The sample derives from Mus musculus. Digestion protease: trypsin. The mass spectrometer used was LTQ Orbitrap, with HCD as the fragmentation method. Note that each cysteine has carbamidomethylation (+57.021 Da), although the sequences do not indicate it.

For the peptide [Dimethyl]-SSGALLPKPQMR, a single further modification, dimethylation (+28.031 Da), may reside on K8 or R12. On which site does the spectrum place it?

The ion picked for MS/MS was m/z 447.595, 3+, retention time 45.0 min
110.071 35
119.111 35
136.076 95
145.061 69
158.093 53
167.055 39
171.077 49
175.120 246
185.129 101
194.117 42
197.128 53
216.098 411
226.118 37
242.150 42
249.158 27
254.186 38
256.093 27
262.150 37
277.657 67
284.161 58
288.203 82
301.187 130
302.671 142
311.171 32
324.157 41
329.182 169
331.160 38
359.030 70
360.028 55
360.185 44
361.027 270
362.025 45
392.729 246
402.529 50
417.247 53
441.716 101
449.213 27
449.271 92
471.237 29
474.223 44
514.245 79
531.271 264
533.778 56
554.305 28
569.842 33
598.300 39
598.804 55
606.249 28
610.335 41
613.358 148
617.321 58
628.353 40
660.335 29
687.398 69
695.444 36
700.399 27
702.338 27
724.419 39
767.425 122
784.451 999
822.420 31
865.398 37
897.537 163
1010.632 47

With the modification on K8 there is a fit to y1 at 175.120 and y4 at 531.271; with it on R12 there is not. The location is K8: [Dimethyl]-SSGALLPK[Dimethyl]PQMR.

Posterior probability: 0.90
Peak labels: 145.061 = SG internal, 158.093 = y1-NH3, 175.120 = y1, 185.129 = AL internal, 216.098 = SGA internal, 226.118 = PQ internal, 242.150 = GAL internal, 254.186 = PK[Dimethyl] internal, 329.182 = SGAL internal, 331.160 = b4, 392.729 = y6++, 449.271 = y7++, 514.245 = y4-NH3, 531.271 = y4, 569.842 = y10++, 610.335 = PK[Dimethyl]PQM internal, 613.358 = y11++, 687.398 = y5, 767.425 = y6-NH3, 784.451 = y6, 897.537 = y7